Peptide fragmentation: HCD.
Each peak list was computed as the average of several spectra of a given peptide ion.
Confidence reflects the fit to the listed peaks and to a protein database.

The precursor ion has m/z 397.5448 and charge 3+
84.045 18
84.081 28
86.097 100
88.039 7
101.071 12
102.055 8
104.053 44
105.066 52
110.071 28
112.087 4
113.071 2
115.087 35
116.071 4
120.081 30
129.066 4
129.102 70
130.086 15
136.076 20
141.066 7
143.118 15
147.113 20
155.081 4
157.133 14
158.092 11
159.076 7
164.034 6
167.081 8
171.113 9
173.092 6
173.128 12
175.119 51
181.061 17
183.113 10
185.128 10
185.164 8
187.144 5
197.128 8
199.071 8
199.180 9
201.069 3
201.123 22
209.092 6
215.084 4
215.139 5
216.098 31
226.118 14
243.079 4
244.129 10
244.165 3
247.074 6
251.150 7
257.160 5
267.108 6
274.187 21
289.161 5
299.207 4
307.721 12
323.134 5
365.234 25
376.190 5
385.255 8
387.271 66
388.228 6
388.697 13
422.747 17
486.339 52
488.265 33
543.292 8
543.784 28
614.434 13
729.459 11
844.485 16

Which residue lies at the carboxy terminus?
R (arginine).

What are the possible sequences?
1. SQMDDKVLVR (almost certain)

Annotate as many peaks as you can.
84.045 -> immonium Q-NH3 | 84.081 -> immonium K-NH3 | 86.097 -> immonium L/I | 88.039 -> immonium D | 101.071 -> immonium Q | 104.053 -> immonium M | 112.087 -> immonium R-NH3 | 158.092 -> y1-NH3+ | 175.119 -> y1+ | 199.071 -> b2-NH3+ | 216.098 -> b2+ | 244.129 -> internal DK | 247.074 -> internal MD | 257.160 -> y2-NH3+ | 274.187 -> y2+ | 299.207 -> y5-NH3++ | 307.721 -> y5++ | 365.234 -> y6++ | 387.271 -> y3+ | 422.747 -> y7++ | 486.339 -> y4+ | 488.265 -> y8++ | 543.292 -> y9-H2O++ | 543.784 -> y9-NH3++ | 614.434 -> y5+ | 729.459 -> y6+ | 844.485 -> y7+

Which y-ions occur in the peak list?
y1, y2, y3, y4, y5, y6, y7 and y8.

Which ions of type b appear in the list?
b2.